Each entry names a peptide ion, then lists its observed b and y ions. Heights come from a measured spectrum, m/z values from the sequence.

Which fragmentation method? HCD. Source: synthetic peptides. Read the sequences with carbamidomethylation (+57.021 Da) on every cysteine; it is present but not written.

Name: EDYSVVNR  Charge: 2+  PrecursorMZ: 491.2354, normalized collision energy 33
175.119 58 y1
245.077 23 b2
289.162 23 y2
369.201 1 y6(2+)
388.230 85 y3
408.140 3 b3
426.714 2 y7(2+)
487.299 54 y4
574.331 100 y5
737.394 41 y6
852.421 21 y7

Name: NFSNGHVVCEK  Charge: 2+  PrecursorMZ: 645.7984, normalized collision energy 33
147.113 79 y1
262.119 82 b2
535.254 45 y4
588.777 72 y10(2+)
634.323 45 y5
1029.478 100 y9

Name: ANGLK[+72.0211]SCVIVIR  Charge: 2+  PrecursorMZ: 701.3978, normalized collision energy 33
175.119 64 y1
186.087 37 b2
243.109 100 b3
288.203 35 y2
356.193 10 b4
387.271 59 y3
423.747 2 y7(2+)
500.355 39 y4
556.309 5 b5
599.424 34 y5
608.858 6 y10(2+)
643.341 2 b6
1216.708 27 y10

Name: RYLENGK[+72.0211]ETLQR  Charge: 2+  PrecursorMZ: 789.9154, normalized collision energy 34
175.119 100 y1
303.178 10 y2
320.172 6 b2
416.262 6 y3
433.256 8 b3
517.309 44 y4
531.764 4 b8(2+)
562.298 43 b4
582.288 13 b9(2+)
646.352 7 y5
676.341 12 b5
733.363 14 b6
846.468 7 y6
903.489 13 y7
933.479 26 b7
1017.532 56 y8
1062.521 50 b8
1146.575 29 y9
1163.569 29 b9
1259.659 34 y10
1276.653 33 b10
1404.712 58 b11
1422.722 62 y11

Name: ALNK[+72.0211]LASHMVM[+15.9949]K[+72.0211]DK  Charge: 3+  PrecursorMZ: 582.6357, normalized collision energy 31
147.113 96 y1
185.128 100 b2
262.140 17 y2
299.171 13 b3
454.253 20 b8(2+)
462.256 18 y3
488.733 27 y7(2+)
499.287 22 b4
519.774 7 b9(2+)
532.249 8 y8(2+)
567.768 35 y9(2+)
609.291 24 y4
612.372 9 b5
624.310 57 y10(2+)
708.360 25 y5
724.368 13 y11(2+)
742.884 7 b12(2+)
781.389 94 y12(2+)
837.931 2 y13(2+)
839.400 25 y6
976.459 18 y7
1038.540 3 b9
1063.491 12 y8
1247.612 14 y10

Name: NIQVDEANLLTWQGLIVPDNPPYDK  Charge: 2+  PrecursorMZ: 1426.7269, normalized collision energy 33
147.113 3 y1
228.134 15 b2
262.140 4 y2
356.193 20 b3
425.203 3 y3
455.261 7 b4
522.256 19 y4
570.288 5 b5
619.309 100 y5
699.331 3 b6
733.352 29 y6
770.368 8 b7
848.378 3 y7
884.411 3 b8
945.431 89 y8
997.495 11 b9
1044.500 18 y9
1157.584 5 y10
1327.689 5 y12
1397.706 3 b12

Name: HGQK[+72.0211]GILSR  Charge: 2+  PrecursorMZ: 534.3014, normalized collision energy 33
175.119 18 y1
195.088 33 b2
262.135 1 b4(2+)
262.151 5 y2
290.646 1 b5(2+)
323.146 5 b3
373.232 1 y6(2+)
375.235 7 y3
465.772 1 y8(2+)
488.319 2 y4
523.262 5 b4
545.341 21 y5
580.284 3 b5
693.368 7 b6
745.457 21 y6
806.452 4 b7
873.515 30 y7
893.484 2 b8
930.537 100 y8

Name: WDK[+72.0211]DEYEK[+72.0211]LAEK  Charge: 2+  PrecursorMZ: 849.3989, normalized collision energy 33
147.113 44 y1
276.155 28 y2
302.114 26 b2
347.193 100 y3
460.277 54 y4
502.230 40 b3
660.393 50 y5
789.435 40 y6
952.499 81 y7
1081.541 59 y8
1196.568 95 y9
1396.684 39 y10
1511.711 41 y11

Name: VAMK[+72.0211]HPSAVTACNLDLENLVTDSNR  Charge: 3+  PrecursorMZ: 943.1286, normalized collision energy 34
171.113 14 b2
175.119 28 y1
376.194 74 y3
491.221 33 y4
497.263 11 b9(2+)
502.269 7 b4
592.269 92 y5
639.328 51 b5
691.337 100 y6
736.381 28 b6
804.421 24 y7
831.891 21 y14(2+)
894.450 35 b8
918.464 77 y8
993.519 40 b9
1047.506 72 y9
1094.566 19 b10
1160.591 47 y10
1165.603 40 b11
1275.618 60 y11
1388.702 9 y12
1502.745 10 y13

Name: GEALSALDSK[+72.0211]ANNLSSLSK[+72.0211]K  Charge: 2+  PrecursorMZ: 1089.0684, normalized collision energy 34
147.113 19 y1
187.071 58 b2
258.108 100 b3
347.229 26 y2
371.193 18 b4
434.261 56 y3
529.262 10 b6
547.345 16 y4
634.377 38 y5
642.346 8 b7
721.409 66 y6
834.493 25 y7
948.536 15 y8
1062.579 37 y9
1133.616 54 y10
1333.732 17 y11
1420.764 28 y12
1535.791 50 y13
1648.875 15 y14
1719.912 9 y15
1806.944 14 y16

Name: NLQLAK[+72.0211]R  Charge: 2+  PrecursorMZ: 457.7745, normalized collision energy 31
175.119 23 y1
228.134 26 b2
344.211 4 y5(2+)
356.193 19 b3
375.235 10 y2
400.753 1 y6(2+)
446.272 39 y3
469.277 3 b4
559.356 73 y4
687.415 100 y5
740.430 1 b6
800.499 3 y6

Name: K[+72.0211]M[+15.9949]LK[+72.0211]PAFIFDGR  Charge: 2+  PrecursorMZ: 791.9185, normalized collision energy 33
175.119 9 y1
232.140 25 y2
347.167 2 y3
348.159 30 b2
461.243 26 b3
494.236 5 y4
607.320 5 y5
661.359 6 b4
754.388 5 y6
758.412 2 b5
825.425 5 y7
922.478 100 y8
1122.594 17 y9
1235.678 32 y10
1236.670 23 b9
1382.714 2 y11